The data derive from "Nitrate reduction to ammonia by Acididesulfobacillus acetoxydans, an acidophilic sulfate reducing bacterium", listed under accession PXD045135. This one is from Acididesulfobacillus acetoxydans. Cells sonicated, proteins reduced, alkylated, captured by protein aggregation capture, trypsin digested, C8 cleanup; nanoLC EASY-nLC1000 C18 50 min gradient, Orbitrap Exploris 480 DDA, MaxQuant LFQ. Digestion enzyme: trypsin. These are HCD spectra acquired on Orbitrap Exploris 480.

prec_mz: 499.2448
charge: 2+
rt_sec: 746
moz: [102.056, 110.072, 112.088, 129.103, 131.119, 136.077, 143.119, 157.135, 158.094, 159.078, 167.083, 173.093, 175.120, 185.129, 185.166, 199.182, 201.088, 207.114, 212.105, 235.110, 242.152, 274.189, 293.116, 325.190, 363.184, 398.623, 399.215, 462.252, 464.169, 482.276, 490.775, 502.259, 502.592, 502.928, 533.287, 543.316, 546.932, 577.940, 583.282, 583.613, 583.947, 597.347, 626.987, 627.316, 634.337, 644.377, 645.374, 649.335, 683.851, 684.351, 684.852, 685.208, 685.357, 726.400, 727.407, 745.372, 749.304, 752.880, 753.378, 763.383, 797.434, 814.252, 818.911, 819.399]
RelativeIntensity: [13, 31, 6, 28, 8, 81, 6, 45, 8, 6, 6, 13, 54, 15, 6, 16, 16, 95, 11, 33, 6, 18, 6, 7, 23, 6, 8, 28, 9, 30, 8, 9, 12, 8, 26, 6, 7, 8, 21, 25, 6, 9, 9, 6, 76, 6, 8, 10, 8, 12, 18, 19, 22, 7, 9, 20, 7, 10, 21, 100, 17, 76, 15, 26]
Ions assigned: 175.120: y1 +R; 363.184: y3 +GM; 462.252: y4 +V; 533.287: y5 +A; 634.337: y6 +T; 763.383: y7 +E; 235.110: b2 +AY; 158.094: y1-17; 745.372: y7-18; 207.114: a2; 173.093: int. TA; 293.116: int. YE; 102.056: Imm-E; 112.088: Imm-R-17; 136.077: Imm-Y
Putative IDs:
1. AYETAVGMR - very high, 99%
Modifications: none
Monoisotopic mass: 996.4699 Da
Bonds covered: 6 of 8
Taxon: Acididesulfobacillus acetoxydans
Neutral mass: 996.475 Da
Order not fixed by the main ion series: A1-Y2, G7-M8